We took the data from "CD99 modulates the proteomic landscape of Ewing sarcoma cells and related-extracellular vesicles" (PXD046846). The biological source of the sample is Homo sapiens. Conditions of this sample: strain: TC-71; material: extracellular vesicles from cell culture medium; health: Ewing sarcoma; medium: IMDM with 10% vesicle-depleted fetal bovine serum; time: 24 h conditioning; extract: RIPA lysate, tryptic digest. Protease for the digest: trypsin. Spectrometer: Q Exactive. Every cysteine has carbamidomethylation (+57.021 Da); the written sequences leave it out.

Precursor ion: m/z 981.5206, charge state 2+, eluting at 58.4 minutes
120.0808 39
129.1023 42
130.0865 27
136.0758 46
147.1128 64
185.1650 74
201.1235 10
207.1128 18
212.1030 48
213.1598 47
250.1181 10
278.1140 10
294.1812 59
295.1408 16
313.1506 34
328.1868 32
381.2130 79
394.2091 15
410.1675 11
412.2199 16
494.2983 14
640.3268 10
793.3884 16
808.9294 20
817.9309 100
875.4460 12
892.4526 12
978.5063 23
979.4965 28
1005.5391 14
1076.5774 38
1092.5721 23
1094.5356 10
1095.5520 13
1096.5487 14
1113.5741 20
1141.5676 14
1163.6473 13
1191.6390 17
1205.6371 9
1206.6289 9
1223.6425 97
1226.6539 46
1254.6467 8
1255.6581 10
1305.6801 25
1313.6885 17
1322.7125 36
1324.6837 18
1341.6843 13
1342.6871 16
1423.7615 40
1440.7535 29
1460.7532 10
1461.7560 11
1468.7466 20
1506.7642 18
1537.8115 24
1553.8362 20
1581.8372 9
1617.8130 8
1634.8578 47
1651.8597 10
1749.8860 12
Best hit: not identified
Precursor neutral mass: 1961.027 Da